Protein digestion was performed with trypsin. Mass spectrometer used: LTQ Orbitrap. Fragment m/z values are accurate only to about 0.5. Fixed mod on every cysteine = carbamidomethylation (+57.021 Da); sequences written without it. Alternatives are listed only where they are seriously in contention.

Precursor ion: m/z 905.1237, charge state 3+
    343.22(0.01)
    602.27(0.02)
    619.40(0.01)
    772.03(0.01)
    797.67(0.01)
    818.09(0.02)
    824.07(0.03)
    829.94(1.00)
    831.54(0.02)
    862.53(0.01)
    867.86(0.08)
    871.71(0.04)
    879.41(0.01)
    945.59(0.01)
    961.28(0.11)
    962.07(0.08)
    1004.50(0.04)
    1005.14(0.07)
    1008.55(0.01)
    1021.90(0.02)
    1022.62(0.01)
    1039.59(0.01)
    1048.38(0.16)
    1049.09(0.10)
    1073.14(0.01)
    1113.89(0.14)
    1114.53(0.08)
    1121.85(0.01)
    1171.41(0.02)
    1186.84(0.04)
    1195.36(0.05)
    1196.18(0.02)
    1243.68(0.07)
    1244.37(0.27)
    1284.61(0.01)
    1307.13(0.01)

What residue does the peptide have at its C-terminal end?
Residue: lysine (K).

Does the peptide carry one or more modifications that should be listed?
No reportable modification.

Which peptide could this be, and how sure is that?
INPYMSSPCHIELILSEKEEPVK - firm

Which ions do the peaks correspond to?
y16++ (961.28) | y17++ (1004.50) | y18++ or b18-H2O++ (1048.38) | y19++ (1113.89) | y20++ (1195.36) | y21++ (1243.68)